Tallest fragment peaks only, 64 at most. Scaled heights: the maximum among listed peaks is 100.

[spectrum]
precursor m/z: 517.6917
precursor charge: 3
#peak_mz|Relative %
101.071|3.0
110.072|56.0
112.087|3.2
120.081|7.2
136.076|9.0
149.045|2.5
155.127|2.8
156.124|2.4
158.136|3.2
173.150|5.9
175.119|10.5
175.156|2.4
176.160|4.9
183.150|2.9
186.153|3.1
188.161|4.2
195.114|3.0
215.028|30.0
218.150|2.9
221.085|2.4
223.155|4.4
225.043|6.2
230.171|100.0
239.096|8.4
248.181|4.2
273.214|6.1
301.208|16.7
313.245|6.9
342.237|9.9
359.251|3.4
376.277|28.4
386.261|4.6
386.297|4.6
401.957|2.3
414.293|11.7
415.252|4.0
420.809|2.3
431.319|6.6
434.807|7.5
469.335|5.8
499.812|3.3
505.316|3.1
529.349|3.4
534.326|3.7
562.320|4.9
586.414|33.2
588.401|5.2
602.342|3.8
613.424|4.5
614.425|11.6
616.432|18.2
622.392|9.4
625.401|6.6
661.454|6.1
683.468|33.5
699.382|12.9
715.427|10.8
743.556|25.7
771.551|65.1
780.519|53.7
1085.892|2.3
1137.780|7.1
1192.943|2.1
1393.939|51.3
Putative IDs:
1) (tmt)-ALK(tmt)PPPIK(tmt) 99%
Modified residues: a TMT 6/10/11-plex tag on the N-terminus, a TMT 6/10/11-plex tag on K3 and a TMT 6/10/11-plex tag on K8 | Molecular formula: C66[13C]12H134N13[15N]3O15 | Precursor error: +0.3 ppm | From protein: X-ray repair cross-complementing protein 6 (XRCC6, P12956) | Species: Homo sapiens | Precursor neutral mass: 1550.053 Da
Annotation: cleaved tag 230.171, a1 273.214, b1 301.208, y4(2+) 342.237, y1-NH3 359.251, y1 376.277, a2 386.297, b2 414.293, b4(2+) 434.807, y3 586.414, b7(2+) 588.401, y4 683.468, a3 743.556, b3 771.551, y5 780.519, y6 1137.780

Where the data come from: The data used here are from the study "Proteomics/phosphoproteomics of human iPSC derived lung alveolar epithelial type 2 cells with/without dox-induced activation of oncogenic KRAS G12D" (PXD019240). Sample: Homo sapiens. Experimental condition: strain: iPSC line with NKX2-1 GFP and SFTPC tdTomato reporters; material: iPSC-derived alveolar epithelial type 2 cells; genotype: doxycycline-inducible KRAS G12D in AAVS1; extract: whole proteome; tmt mix: doxycycline vs vehicle. The proteins had been digested by trypsin. Measured on Q Exactive HF-X. Charge deconvolution was applied to those fragments whose charge was readable.